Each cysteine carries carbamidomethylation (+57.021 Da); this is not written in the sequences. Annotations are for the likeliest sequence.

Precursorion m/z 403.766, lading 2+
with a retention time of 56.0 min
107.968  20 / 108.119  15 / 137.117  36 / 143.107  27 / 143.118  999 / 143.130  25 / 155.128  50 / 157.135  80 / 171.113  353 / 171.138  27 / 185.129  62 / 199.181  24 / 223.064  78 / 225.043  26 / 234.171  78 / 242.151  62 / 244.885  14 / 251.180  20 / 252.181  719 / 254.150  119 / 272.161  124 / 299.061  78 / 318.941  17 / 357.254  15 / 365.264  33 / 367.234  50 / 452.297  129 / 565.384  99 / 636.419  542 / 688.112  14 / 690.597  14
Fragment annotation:
y1 +K(+8): 155.128
y2 +P: 252.181
y3 +L: 365.264
y4 +S: 452.297
y5 +I: 565.384
y6 +A: 636.419
b2 +AV: 171.113
b3 +A: 242.151
y1-18: 137.117
y2-18: 234.171
a2: 143.118
internal-AI-28: 157.135
internal-AI: 185.129
internal-AIS-18: 254.150
internal-AIS: 272.161
Match: AVAISLPK(+8)
Confidence in the match: almost certain
Modifications: a heavy SILAC label on K8; Matched intensity: 88%; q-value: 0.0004; Protein's organism: Homo sapiens; Precursor neutral mass: 805.517 Da

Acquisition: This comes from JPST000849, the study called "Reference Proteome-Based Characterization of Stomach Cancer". Origin (species): Homo sapiens. Digestion of the proteins employed trypsin. Spectra were recorded on Q Exactive using HCD fragmentation.